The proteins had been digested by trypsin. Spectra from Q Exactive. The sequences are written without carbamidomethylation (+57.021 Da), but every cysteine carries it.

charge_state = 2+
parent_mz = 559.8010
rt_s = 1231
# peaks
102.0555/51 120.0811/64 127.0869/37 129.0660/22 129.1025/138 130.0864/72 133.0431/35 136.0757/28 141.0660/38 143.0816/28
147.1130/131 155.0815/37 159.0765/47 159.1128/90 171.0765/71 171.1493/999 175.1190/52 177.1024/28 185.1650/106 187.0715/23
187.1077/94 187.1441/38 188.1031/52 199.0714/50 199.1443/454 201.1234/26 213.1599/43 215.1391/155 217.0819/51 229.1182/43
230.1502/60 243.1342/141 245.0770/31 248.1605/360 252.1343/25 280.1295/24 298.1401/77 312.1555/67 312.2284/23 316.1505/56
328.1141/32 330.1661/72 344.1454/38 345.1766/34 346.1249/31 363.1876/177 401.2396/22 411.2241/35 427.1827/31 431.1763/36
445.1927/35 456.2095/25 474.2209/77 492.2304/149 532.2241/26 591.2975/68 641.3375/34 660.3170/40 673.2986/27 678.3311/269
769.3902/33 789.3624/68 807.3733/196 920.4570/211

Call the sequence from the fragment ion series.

Precursor (2+) at m/z 559.8010: neutral mass 1117.587 Da.

y ladder (C-terminus first), start = water + proton (19.018):
y1 147.1130: +128.0952 = K
y2 248.1605: +101.0475 = T
y3 363.1876: +115.0271 = D
y4 492.2304: +129.0428 = perhaps E
y5 591.2975: +99.0671 = V
y6 678.3311: +87.0336 = S
y7 807.3733: +129.0422 = E
y8 920.4570: +113.0837 = L/I
From the end of the y ladder to the whole peptide (MH+): 198.14 = perhaps V + V

Starting from a proton (1.007), the b series reads from the N-terminus:
b2 199.1443: +198.1370 = perhaps V + V
b3 312.2284: +113.0841 = L/I

Reading, N- to C-terminus: <198.1370>LESV<129.0428>DTK (unresolved stretches are given as masses). I and L are not distinguished.

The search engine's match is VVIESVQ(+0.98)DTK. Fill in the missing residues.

Gap 198.1370 -> VV (198.137)
Gap 129.0428 -> Q(+0.98) (129.043)
Total: 1117.587 Da calculated, 1117.587 Da from the precursor.

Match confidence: very strong, 99%
Explained peaks:
ion	m/z
a2	171.1493
b2	199.1443
y2	248.1605
y6	678.3311
y8	920.4570
y7	807.3733
y3	363.1876
IE-28 internal	215.1391
y4	492.2304
IE internal	243.1342
y1-18	129.1025
y1	147.1130
VI-28 internal	185.1650
SV internal	187.1077
SV-28 internal	159.1128
ESV-18 internal	298.1401
y4-18	474.2209
y1-17	130.0864
IES internal	330.1661
y5	591.2975
y7-18	789.3624
IES-18 internal	312.1555
y2-18	230.1502
ESV internal	316.1505
ES internal	217.0819
imm. E	102.0555
ES-18 internal	199.0714
VI internal	213.1599
VQ(+0.98) internal	229.1182
y6-18	660.3170
VQ(+0.98)D internal	344.1454
SVQ(+0.98)D internal	431.1763
ESVQ(+0.98) internal	445.1927
y3-18	345.1766
Q(+0.98)DT-18 internal	328.1141
Q(+0.98)DT internal	346.1249
Q(+0.98)D internal	245.0770
VQ(+0.98)-28 internal	201.1234
b3	312.2284